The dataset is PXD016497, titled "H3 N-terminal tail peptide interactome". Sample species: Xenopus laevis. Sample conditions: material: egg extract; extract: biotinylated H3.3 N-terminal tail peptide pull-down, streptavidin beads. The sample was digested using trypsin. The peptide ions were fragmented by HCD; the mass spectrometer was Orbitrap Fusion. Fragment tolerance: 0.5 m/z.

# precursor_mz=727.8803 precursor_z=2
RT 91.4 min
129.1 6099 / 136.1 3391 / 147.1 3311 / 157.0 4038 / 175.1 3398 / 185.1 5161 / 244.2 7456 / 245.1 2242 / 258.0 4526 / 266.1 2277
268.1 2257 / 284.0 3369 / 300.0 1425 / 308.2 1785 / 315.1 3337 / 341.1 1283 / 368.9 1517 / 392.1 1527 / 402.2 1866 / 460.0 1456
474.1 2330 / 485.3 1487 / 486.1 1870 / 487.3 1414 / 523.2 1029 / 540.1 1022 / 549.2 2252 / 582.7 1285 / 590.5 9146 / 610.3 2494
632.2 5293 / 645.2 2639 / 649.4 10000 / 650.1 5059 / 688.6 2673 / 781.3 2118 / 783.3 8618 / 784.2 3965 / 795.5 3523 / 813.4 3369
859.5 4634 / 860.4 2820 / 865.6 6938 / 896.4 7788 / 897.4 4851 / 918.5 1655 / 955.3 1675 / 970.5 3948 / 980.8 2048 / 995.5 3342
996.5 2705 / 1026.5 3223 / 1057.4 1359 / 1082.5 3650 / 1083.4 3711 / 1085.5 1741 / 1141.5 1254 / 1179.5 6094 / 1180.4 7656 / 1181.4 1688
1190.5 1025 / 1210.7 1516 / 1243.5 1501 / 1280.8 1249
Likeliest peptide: SSTPSVLSFFSAPK
Chance of being right: 99%
Explained intensity: 43%; Bonds covered: 11 of 13; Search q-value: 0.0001
What each peak is: 147.1 -> y1, 244.2 -> y2, 315.1 -> y3, 402.2 -> y4, 549.2 -> y5, 783.3 -> y7, 392.1 -> y7 2+, 896.4 -> y8, 995.5 -> y9, 1082.5 -> y10, 1179.5 -> y11, 590.5 -> y11 2+, 1280.8 -> y12, 175.1 -> b2, 460.0 -> b5, 129.1 -> y1-H2O, 157.0 -> b2-H2O, 258.0 -> b3-H2O, 784.2 -> y7 iso1, 897.4 -> y8 iso1, 996.5 -> y9 iso1